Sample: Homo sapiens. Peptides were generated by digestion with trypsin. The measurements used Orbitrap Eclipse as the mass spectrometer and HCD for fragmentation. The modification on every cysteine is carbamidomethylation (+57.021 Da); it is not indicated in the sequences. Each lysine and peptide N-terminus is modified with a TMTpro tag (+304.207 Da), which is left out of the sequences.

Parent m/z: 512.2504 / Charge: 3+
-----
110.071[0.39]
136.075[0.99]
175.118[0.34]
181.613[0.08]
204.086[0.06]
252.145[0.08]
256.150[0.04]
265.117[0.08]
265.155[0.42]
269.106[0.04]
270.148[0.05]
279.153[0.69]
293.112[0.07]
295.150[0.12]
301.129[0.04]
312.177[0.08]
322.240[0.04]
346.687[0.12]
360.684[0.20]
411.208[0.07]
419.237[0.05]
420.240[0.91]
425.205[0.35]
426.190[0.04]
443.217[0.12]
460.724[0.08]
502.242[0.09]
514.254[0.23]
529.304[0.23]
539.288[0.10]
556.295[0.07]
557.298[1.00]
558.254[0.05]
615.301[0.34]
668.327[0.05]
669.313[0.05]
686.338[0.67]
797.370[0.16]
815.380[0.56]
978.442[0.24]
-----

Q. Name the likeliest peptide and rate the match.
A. DHYEATAMHR (0.99)

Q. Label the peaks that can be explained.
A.
immonium H: 110.071
immonium Y: 136.075
y1: 175.118
int. YE-CO: 265.117
int. MH: 269.106
b2-H2O 2+: 270.148
b2 2+: 279.153
int. YE: 293.112
y2-NH3: 295.150
int. HY: 301.129
y2: 312.177
b3 2+: 360.684
b1: 420.240
b4 2+: 425.205
y3-NH3: 426.190
y3: 443.217
b5 2+: 460.724
b6-H2O 2+: 502.242
y4: 514.254
a2: 529.304
b2-H2O: 539.288
b2: 557.298
y9 2+: 558.254
y5: 615.301
y6-H2O: 668.327
y6-NH3: 669.313
y6: 686.338
y7-H2O: 797.370
y7: 815.380
y8: 978.442

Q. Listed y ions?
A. y1, y2, y3, y4, y5, y6, y7, y8 and y9.

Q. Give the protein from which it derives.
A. 26S proteasome non-ATPase regulatory subunit 10 (PSMD10, O75832), residues 136 to 145.